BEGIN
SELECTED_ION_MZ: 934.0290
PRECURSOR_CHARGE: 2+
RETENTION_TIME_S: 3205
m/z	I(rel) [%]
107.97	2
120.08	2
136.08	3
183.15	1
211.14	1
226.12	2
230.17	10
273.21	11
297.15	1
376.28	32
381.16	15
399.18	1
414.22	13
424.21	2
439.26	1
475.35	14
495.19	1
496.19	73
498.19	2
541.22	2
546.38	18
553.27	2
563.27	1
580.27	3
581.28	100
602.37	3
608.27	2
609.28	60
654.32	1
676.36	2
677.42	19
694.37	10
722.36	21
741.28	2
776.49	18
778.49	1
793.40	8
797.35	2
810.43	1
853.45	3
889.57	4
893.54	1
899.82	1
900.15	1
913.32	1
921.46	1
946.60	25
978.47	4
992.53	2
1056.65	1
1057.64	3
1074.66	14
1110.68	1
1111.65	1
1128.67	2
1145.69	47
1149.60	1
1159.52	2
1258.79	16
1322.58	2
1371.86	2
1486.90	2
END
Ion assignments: y1 +K(+229.16) (376.28) | y2 +V (475.35) | y3 +A (546.38) | y4 +M (677.42) | y5 +V (776.49) | y6 +I (889.57) | y7 +G (946.60) | y8 +Q (1074.66) | y9 +A (1145.69) | y10 +I (1258.79) | y11 +I (1371.86) | y12 +D (1486.90) | b1 +(+229.16)-C(+47.98) (381.16) | b2 +D (496.19) | b3 +I (609.28) | b4 +I (722.36) | b5 +A (793.40) | b6 +Q (921.46) | b7 +G (978.47) | y8-NH3 (1057.64) | y9-NH3 (1128.67) | a3 (581.28) | a4 (694.37) | cleaved tag (230.17)
Candidate: (+229.16)-C(+47.98)DIIAQGIVMAVK(+229.16) (90%)
Elemental formula: C75[13C]8H145N17[15N]2O24S2; Calculated monoisotopic mass: 1866.0360 Da; Bonds covered: 12 of 12; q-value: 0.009; Protein match: Succinate--CoA ligase [ADP-forming] subunit beta, mitochondrial (Sucla2, A0A8I6A1U8); Location: 372-384; Protein's organism: Rattus norvegicus; Order not shown by the fragments: none

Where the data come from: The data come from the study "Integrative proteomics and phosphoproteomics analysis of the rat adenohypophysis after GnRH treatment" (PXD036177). The specimen is from Rattus norvegicus. Sample conditions: material: adenohypophysis; multiplexed conditions: negative control and GnRH (gonadorelin) treated. Enzyme used for proteolysis: trypsin. Spectra were recorded on Q Exactive HF using HCD fragmentation.